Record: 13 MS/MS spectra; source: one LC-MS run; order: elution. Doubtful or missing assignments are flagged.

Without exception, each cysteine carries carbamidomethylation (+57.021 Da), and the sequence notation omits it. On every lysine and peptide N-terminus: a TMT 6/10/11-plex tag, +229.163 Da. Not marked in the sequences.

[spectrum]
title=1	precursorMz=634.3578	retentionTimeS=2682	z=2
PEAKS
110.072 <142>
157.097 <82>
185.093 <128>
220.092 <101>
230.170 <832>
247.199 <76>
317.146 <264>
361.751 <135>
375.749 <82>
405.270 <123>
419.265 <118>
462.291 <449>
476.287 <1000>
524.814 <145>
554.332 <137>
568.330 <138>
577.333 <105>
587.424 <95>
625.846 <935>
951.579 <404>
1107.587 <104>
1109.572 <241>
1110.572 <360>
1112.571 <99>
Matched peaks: internal-PS-CO = 157.097 | internal-PS = 185.093 | y2 = 220.092 | whole tag = 230.170 | y3 = 317.146 | b4++ = 476.287 | b5++ = 524.814 | b6++ = 568.330 | b1 = 587.424 | p-NH3++ = 625.846
Hits:
1) KYSNPSN, 0.95
Error: +2.9 ppm
Precursor neutral mass: 1266.701 Da
Termini: one end was not made by the enzyme

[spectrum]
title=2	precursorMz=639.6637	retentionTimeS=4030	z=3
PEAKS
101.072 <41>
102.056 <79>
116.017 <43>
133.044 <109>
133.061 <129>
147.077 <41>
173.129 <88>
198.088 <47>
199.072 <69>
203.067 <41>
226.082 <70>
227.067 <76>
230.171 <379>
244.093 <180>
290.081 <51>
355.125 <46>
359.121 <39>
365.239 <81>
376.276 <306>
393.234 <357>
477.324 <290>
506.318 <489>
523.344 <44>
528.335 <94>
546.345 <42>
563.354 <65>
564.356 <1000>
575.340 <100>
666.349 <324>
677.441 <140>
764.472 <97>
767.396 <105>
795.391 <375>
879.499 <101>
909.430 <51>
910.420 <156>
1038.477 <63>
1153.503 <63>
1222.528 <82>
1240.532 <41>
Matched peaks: imm Q = 101.072 | imm E = 102.056 | imm C(cam) = 133.044 | internal-DS = 203.067 | whole tag = 230.171 | internal-N(deam)Q = 244.093 | internal-CE = 290.081 | internal-N(deam)QD = 359.121 | a1 = 365.239 | y1 = 376.276 | b1 = 393.234 | y2 = 477.324 | b2 = 506.318 | y3-H2O = 546.345 | y3 = 564.356 | b3 = 666.349 | y4 = 677.441 | y5 = 764.472 | a4 = 767.396 | b4 = 795.391 | y6 = 879.499 | b5 = 910.420 | b6 = 1038.477 | b7 = 1153.503 | b8-H2O = 1222.528 | b8 = 1240.532
Hits:
1) YICEN(deam)QDSISTK, 0.90
2) YICENQ(deam)DSISTK, 0.05
The peaks do not settle the modification site.
Error: +4.7 ppm
Precursor neutral mass: 1915.969 Da

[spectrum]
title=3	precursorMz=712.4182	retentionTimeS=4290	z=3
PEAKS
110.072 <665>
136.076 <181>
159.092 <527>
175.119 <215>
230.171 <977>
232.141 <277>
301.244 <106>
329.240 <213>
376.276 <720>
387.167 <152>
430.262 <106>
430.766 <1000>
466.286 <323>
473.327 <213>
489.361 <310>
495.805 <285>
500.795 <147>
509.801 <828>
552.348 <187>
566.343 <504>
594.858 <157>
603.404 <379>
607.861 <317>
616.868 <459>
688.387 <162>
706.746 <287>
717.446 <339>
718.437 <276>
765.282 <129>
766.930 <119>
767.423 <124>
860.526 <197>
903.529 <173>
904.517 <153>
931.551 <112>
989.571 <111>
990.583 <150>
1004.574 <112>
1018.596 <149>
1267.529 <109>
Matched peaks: imm W = 159.092 | whole tag = 230.171 | y1 = 376.276 | b4++ = 430.766 | b5++ = 466.286 | y2 = 489.361 | b6-H2O++ = 500.795 | b6++ = 509.801 | b7++ = 566.343 | y3 = 603.404 | b8-H2O++ = 607.861 | b8++ = 616.868 | p-NH3+++ = 706.746 | y4 = 717.446 | b10++ = 766.930 | b4 = 860.526 | y5 = 903.529 | y6 = 1004.574 | b6 = 1018.596
Hits:
1) KSADASLTWNNLK, 0.75
2) something unlisted, 0.25
Precursor neutral mass: 2134.233 Da

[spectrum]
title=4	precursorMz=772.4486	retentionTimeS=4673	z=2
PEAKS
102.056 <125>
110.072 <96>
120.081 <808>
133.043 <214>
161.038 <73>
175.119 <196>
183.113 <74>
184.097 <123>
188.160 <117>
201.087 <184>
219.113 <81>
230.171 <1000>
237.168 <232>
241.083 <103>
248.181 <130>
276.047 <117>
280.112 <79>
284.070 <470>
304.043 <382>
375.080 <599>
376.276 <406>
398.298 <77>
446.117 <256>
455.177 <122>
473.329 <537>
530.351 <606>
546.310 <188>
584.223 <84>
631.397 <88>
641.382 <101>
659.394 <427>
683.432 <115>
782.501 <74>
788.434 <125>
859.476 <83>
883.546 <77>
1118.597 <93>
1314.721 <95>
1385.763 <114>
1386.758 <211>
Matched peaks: imm C(cam) = 133.043 | y1 = 175.119 | whole tag = 230.171 | a2 = 398.298 | b5 = 683.432 | b6 = 782.501 | b7 = 883.546 | y10 = 1118.597
Hits:
1) PVSGLVTINVCR, 0.85
2) something unlisted, 0.15
Error: +4.6 ppm
Precursor neutral mass: 1542.883 Da

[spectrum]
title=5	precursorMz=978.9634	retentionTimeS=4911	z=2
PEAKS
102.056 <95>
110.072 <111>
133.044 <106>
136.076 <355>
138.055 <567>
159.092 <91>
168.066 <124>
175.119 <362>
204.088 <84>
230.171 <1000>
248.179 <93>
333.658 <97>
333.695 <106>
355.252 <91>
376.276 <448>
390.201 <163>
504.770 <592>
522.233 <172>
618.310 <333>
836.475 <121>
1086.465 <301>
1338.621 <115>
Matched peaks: imm E = 102.056 | imm C(cam) = 133.044 | y1 = 175.119 | whole tag = 230.171 | b1 = 390.201 | y4 = 522.233 | b3 = 618.310
Hits:
1) CLDVCIISEDSMER at M+1, 0.85
2) something unlisted, 0.15
Precursor neutral mass: 1955.912 Da (M+1 peak)

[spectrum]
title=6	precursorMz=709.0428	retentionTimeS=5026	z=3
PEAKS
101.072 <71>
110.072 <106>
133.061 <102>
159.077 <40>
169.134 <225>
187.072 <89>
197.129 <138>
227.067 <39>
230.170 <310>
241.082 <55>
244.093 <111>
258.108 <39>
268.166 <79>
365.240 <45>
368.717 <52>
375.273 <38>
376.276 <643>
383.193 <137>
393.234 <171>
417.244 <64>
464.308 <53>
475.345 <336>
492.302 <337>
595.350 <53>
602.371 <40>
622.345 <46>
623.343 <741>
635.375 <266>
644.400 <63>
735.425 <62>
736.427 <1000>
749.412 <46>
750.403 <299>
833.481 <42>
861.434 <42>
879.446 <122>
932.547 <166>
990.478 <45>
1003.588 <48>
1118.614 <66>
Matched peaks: imm Q = 101.072 | internal-AD-CO = 159.077 | internal-PV-CO = 169.134 | internal-AD = 187.072 | internal-PV = 197.129 | whole tag = 230.170 | internal-DQ = 244.093 | internal-QE = 258.108 | internal-PVA = 268.166 | a1 = 365.240 | y1 = 376.276 | internal-PVAD = 383.193 | b1 = 393.234 | a2 = 464.308 | y2 = 475.345 | b2 = 492.302 | a3 = 595.350 | b3 = 623.343 | y3 = 635.375 | b4 = 736.427 | y4 = 750.403 | b5 = 833.481 | y5-H2O = 861.434 | y5 = 879.446 | b6 = 932.547 | y6-NH3 = 990.478 | b7 = 1003.588 | b8 = 1118.614
Hits:
1) YVMLPVADQEN(deam)CVK, 0.99
Error: +3.0 ppm
Precursor neutral mass: 2124.107 Da

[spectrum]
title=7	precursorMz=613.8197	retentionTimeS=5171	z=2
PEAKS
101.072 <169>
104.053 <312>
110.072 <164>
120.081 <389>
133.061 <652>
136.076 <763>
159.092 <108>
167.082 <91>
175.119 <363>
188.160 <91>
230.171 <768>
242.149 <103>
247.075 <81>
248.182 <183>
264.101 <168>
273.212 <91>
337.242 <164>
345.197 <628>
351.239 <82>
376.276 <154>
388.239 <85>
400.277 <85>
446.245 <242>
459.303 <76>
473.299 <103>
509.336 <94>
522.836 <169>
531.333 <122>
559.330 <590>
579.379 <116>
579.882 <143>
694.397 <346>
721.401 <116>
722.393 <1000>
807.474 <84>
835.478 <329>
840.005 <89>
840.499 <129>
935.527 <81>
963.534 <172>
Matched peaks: imm M = 104.053 | y1 = 133.061 | imm Y = 136.076 | whole tag = 230.171 | y2-NH3 = 247.075 | y2 = 264.101 | b4 = 721.401 | b6 = 963.534
Hits:
1) NTLYLEMN, 0.35
2) something unlisted, 0.65
Precursor neutral mass: 1225.625 Da

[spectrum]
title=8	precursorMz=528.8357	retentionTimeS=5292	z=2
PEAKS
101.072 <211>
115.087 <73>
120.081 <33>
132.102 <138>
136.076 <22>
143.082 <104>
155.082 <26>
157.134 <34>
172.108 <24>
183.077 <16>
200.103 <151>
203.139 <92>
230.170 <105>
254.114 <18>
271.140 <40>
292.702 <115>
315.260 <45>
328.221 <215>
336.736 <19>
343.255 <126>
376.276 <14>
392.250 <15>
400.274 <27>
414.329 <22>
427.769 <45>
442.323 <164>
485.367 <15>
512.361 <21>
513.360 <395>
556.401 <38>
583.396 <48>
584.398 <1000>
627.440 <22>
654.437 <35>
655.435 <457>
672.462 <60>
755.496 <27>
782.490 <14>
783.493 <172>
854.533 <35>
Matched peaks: imm Q = 101.072 | internal-AA-CO = 115.087 | y1 = 132.102 | internal-AA = 143.082 | internal-AQ-CO = 172.108 | internal-AQ = 200.103 | y2 = 203.139 | whole tag = 230.170 | internal-AAQ = 271.140 | a1 = 315.260 | b1 = 343.255 | a2 = 414.329 | b2 = 442.323 | a3 = 485.367 | b3 = 513.360 | a4 = 556.401 | b4 = 584.398 | a5 = 627.440 | b5 = 655.435 | a6 = 755.496 | b6 = 783.493 | b7 = 854.533
Hits:
1) LVAAAQAAL, 0.99
Error: +2.5 ppm
Precursor neutral mass: 1055.657 Da
Termini: one end was not made by the enzyme

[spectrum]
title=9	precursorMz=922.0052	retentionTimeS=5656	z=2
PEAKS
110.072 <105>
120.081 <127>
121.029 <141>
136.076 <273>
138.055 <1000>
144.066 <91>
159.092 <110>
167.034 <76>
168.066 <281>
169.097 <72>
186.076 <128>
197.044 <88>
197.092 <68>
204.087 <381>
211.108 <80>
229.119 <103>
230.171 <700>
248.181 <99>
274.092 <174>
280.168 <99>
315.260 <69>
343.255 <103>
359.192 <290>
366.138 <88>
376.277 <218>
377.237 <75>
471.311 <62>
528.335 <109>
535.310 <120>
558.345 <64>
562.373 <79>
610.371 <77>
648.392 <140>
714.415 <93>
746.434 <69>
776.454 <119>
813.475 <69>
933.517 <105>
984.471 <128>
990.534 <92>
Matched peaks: imm Y = 136.076 | whole tag = 230.171 | a1 = 315.260 | b1 = 343.255 | y1 = 376.277 | y3 = 562.373
Hits:
1) IGGNGGSTGYADSVK at M+2, 0.35
2) something unlisted, 0.65
Precursor neutral mass: 1841.996 Da (M+2 peak)

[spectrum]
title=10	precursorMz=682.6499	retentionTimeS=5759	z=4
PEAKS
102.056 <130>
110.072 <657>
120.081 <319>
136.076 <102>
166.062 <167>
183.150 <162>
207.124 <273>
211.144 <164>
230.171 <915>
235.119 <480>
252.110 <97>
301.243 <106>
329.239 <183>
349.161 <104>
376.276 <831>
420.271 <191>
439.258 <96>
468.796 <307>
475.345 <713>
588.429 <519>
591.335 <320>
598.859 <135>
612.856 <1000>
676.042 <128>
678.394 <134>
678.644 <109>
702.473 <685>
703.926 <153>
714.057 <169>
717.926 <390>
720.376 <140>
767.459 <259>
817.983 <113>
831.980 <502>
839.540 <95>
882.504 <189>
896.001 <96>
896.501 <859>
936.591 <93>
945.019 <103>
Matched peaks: imm E = 102.056 | imm H = 110.072 | imm F = 120.081 | internal-PL-CO = 183.150 | internal-PH-CO = 207.124 | internal-PL = 211.144 | whole tag = 230.171 | internal-PH = 235.119 | internal-HN = 252.110 | a1 = 301.243 | b1 = 329.239 | internal-PHN = 349.161 | y1 = 376.276 | y5++ = 420.271 | internal-PLVE = 439.258 | y6++ = 468.796 | y2 = 475.345 | y3 = 588.429 | b3 = 591.335 | b6++ = 612.856 | b13+++ = 676.042 | p-NH3++++ = 678.394 | p-NH3++++ isotope = 678.644 | y4 = 702.473 | b14+++ = 714.057 | b8++ = 717.926 | b4 = 720.376 | b9++ = 767.459 | b10++ = 831.980 | y5 = 839.540 | b11++ = 896.501 | y6 = 936.591
Hits:
1) VFDEFKPLVEEPHNLVK, 0.99
Error: +3.3 ppm
Precursor neutral mass: 2726.570 Da
Termini: one end was not made by the enzyme

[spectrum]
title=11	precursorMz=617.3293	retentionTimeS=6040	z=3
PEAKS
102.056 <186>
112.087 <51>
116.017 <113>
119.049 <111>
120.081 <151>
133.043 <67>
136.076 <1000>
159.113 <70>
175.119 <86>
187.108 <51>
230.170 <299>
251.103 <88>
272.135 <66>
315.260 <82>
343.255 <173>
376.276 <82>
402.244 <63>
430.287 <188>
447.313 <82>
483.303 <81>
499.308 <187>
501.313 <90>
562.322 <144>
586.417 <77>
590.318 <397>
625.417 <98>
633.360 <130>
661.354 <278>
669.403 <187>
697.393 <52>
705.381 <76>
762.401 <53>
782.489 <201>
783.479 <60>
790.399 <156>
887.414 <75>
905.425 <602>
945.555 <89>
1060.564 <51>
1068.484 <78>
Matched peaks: imm E = 102.056 | imm R-NH3 = 112.087 | imm C(cam) = 133.043 | imm Y = 136.076 | y1 = 175.119 | whole tag = 230.170 | y2-NH3 = 272.135 | a1 = 315.260 | b1 = 343.255 | y3 = 402.244 | b2 = 430.287 | y4-H2O = 483.303 | y4 = 501.313 | a3 = 562.322 | b3 = 590.318 | a4 = 633.360 | b4 = 661.354 | y6 = 669.403 | a5 = 762.401 | y7 = 782.489 | b5 = 790.399 | b6-H2O = 887.414 | b6 = 905.425 | y8 = 945.555 | b7 = 1068.484
Hits:
1) LSCAEDYLS(-h2o)VVLNR, 0.85
2) something unlisted, 0.15
Error: +2.9 ppm
Precursor neutral mass: 1848.966 Da

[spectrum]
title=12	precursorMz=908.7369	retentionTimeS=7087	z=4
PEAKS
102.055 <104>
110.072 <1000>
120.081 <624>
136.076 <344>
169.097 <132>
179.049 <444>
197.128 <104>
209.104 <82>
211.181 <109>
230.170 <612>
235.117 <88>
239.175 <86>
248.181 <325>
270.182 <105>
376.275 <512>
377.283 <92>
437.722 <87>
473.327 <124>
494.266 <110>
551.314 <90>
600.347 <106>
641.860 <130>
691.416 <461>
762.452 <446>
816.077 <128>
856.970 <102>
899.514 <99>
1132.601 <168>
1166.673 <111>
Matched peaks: imm E = 102.055 | imm H = 110.072 | imm F = 120.081 | internal-PA = 169.097 | internal-HA = 209.104 | whole tag = 230.170 | internal-HP = 235.117 | y1 = 376.275 | b5++ = 437.722 | b6++ = 494.266 | b8++ = 600.347 | b9-H2O++ = 641.860 | y4 = 691.416 | y5 = 762.452 | y6 = 899.514 | y9 = 1166.673
Hits:
1) FLSHCLLVTLACHHPAEFTPAVHASLDK at M+2, 0.90
Precursor neutral mass: 3630.918 Da (M+2 peak)

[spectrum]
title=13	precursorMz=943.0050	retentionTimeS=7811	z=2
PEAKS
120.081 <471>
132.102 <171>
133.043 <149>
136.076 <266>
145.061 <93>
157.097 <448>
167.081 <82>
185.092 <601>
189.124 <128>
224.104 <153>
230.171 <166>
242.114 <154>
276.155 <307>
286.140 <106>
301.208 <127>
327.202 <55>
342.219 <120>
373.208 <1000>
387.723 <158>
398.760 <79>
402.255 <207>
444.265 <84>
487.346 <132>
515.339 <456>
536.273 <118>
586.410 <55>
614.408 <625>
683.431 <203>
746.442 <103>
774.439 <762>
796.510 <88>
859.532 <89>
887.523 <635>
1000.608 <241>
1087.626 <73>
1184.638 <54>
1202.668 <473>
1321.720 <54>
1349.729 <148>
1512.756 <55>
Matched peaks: imm F = 120.081 | y1 = 132.102 | imm C(cam) = 133.043 | imm Y = 136.076 | internal-SG = 145.061 | internal-PS-CO = 157.097 | internal-PS-H2O = 167.081 | internal-PS = 185.092 | y2 = 189.124 | internal-PSG-H2O = 224.104 | whole tag = 230.171 | internal-PSG = 242.114 | y3 = 276.155 | b1 = 301.208 | y4 = 373.208 | b2 = 402.255 | a3 = 487.346 | b3 = 515.339 | y5 = 536.273 | a4 = 586.410 | b4 = 614.408 | a5 = 746.442 | b5 = 774.439 | a6 = 859.532 | b6 = 887.523 | b7 = 1000.608 | b9 = 1202.668 | b10 = 1349.729
Hits:
1) ATLVCLISDFYPSGL, 0.99
Error: +2.6 ppm
Precursor neutral mass: 1883.995 Da
Termini: one end was not made by the enzyme

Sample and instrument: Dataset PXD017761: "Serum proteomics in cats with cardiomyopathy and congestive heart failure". Sample: Felis catus. Sample conditions: material: serum. Enzymatic digestion was performed using trypsin. MS used: Q Exactive.